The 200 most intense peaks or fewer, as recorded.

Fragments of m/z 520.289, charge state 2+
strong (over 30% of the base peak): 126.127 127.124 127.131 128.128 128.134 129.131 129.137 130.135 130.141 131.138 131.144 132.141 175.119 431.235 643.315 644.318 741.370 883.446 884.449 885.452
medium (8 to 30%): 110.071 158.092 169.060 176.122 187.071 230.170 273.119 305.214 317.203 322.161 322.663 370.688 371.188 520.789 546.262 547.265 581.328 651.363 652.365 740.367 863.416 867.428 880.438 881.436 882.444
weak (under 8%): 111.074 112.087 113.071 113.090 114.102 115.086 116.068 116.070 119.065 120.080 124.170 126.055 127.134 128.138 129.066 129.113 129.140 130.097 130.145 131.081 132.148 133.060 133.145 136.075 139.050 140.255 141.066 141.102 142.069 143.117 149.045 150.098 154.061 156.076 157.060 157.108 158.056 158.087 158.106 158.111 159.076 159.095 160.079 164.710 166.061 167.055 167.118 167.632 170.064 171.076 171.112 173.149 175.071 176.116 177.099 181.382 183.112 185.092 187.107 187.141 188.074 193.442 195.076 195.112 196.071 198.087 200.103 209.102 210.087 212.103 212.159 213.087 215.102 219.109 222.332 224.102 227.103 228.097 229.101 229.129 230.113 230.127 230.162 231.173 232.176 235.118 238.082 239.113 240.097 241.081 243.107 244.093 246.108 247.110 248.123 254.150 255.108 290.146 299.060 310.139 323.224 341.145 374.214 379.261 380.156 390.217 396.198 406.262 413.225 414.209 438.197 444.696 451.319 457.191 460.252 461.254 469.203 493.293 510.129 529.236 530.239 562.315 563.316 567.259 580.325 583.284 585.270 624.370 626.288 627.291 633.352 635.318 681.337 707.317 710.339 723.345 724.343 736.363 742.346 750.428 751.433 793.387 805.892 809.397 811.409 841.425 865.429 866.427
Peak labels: 112.087 (R-NH3 immonium), 113.090 (R-NH3 immonium iso1), 126.127 (reporter), 127.124 (reporter), 127.131 (reporter), 127.134 (reporter), 128.128 (reporter), 128.134 (reporter), 128.138 (reporter), 129.113 (R immonium), 129.131 (reporter), 129.137 (reporter), 129.140 (reporter), 130.135 (reporter), 130.141 (reporter), 130.145 (reporter), 131.138 (reporter), 131.144 (reporter), 132.141 (reporter), 132.148 (reporter), 133.145 (reporter), 157.108 (y1-H2O), 158.092 (y1-NH3), 175.119 (y1), 176.122 (y1 iso1), 273.119 (y2-NH3), 290.146 (y2), 305.214 (whole tag), 406.262 (b1), 460.252 (y4), 493.293 (b2), 562.315 (b3-H2O), 580.325 (b3), 633.352 (b4-H2O), 651.363 (b4), 750.428 (b5)
Best hit: (+304.21)-TSSAVDR
Chance of being right: 98%
Mods: a TMTpro tag on the N-terminus; Molecular formula: C36[13C]7H75N11[15N]2O16; Calculated mass: 1038.5630 Da; Explained intensity: 51%; Bonds covered: 6 of 6; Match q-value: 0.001; Protein: Transcriptional repressor p66 alpha (Gatad2a, Q8CHY6); Organism: Mus musculus; Neutral mass: 1038.563 Da; Order not shown by the fragments: none

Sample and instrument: Sampled organism(s): Mus musculus. The sample: material: chondrocytes; extract: total protein (unenriched); fraction: 03. Protein cleavage by trypsin. Source instrument: Orbitrap Fusion Lumos.